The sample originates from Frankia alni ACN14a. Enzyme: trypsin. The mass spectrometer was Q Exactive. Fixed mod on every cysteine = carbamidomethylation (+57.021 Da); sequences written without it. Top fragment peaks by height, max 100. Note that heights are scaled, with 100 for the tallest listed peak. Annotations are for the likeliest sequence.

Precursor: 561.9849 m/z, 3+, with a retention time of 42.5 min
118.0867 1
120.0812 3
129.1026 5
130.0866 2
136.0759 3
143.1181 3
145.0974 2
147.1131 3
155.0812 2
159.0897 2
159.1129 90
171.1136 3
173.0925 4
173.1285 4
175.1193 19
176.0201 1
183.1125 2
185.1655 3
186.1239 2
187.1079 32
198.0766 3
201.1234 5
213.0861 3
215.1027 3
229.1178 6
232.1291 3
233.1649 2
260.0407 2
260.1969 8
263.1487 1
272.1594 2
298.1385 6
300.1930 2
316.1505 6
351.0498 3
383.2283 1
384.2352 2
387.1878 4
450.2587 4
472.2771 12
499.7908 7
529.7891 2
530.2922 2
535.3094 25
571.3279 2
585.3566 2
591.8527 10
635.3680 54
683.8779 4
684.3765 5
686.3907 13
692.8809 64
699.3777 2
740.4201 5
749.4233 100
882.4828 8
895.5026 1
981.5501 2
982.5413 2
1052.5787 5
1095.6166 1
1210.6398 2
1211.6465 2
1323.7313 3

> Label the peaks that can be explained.
175.1193,y1
686.3907,y6
450.2587,y8++
535.3094,y10++
591.8527,y11++
635.3680,y12++
692.8809,y13++
749.4233,y14++
187.1079,b2
300.1930,b3
499.7908,b10++
1095.6166,b11
882.4828,y8-NH3
1052.5787,y10-NH3
683.8779,y13-H2O++
740.4201,y14-H2O++
159.1129,a2
143.1181,int AV-CO
171.1136,int AV
173.1285,int SI-CO
183.1125,int SI-H2O
201.1234,int SI
229.1178,int ID
272.1594,int SIA
298.1385,int IDS-H2O
316.1505,int IDS
383.2283,int PVSV
384.2352,int AVGR
387.1878,int DSIA
684.3765,y13-H2O++ 13C

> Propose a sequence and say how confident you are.
* SVIDSIAVGRPVSVER | 0.99